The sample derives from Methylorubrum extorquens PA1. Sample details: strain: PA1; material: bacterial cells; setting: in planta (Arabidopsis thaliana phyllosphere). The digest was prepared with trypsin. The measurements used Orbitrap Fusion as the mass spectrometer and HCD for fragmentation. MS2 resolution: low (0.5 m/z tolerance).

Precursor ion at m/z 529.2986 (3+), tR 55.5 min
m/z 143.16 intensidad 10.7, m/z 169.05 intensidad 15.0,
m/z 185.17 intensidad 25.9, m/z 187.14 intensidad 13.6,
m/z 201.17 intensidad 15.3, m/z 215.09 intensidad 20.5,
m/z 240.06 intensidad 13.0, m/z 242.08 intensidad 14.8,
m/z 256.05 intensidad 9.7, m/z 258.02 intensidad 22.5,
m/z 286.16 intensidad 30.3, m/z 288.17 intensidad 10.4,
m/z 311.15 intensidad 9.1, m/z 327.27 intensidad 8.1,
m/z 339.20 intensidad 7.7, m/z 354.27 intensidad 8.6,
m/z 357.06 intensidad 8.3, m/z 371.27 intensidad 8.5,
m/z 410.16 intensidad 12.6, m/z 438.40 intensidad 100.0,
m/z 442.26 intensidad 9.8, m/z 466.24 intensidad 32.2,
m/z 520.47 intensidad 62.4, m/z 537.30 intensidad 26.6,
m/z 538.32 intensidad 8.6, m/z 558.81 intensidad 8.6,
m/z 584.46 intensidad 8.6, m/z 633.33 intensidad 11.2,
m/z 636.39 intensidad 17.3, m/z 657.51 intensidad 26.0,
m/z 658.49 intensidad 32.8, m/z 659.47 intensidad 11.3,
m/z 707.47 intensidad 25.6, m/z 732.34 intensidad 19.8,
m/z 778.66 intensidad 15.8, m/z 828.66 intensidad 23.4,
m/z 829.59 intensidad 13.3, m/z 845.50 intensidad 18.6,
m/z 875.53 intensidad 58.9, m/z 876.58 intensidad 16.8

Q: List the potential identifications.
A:
  VDAALAGLPAAVAPHGR - 0.99

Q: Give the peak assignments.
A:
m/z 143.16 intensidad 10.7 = n/a, m/z 169.05 intensidad 15.0 = n/a,
m/z 185.17 intensidad 25.9 = y3++, m/z 187.14 intensidad 13.6 = a2,
m/z 201.17 intensidad 15.3 = n/a, m/z 215.09 intensidad 20.5 = b2,
m/z 240.06 intensidad 13.0 = n/a, m/z 242.08 intensidad 14.8 = n/a,
m/z 256.05 intensidad 9.7 = n/a, m/z 258.02 intensidad 22.5 = n/a,
m/z 286.16 intensidad 30.3 = b3, m/z 288.17 intensidad 10.4 = n/a,
m/z 311.15 intensidad 9.1 = n/a, m/z 327.27 intensidad 8.1 = n/a,
m/z 339.20 intensidad 7.7 = b4-H2O, m/z 354.27 intensidad 8.6 = y7++,
m/z 357.06 intensidad 8.3 = b4, m/z 371.27 intensidad 8.5 = n/a,
m/z 410.16 intensidad 12.6 = n/a, m/z 438.40 intensidad 100.0 = y9++,
m/z 442.26 intensidad 9.8 = a5, m/z 466.24 intensidad 32.2 = y4,
m/z 520.47 intensidad 62.4 = n/a, m/z 537.30 intensidad 26.6 = y5,
m/z 538.32 intensidad 8.6 = y5 M+1, m/z 558.81 intensidad 8.6 = y12++,
m/z 584.46 intensidad 8.6 = n/a, m/z 633.33 intensidad 11.2 = n/a,
m/z 636.39 intensidad 17.3 = y6, m/z 657.51 intensidad 26.0 = n/a,
m/z 658.49 intensidad 32.8 = n/a, m/z 659.47 intensidad 11.3 = n/a,
m/z 707.47 intensidad 25.6 = y7, m/z 732.34 intensidad 19.8 = n/a,
m/z 778.66 intensidad 15.8 = n/a, m/z 828.66 intensidad 23.4 = n/a,
m/z 829.59 intensidad 13.3 = n/a, m/z 845.50 intensidad 18.6 = n/a,
m/z 875.53 intensidad 58.9 = y9, m/z 876.58 intensidad 16.8 = y9 M+1

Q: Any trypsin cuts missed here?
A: No.

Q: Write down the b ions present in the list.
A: b2, b3 and b4.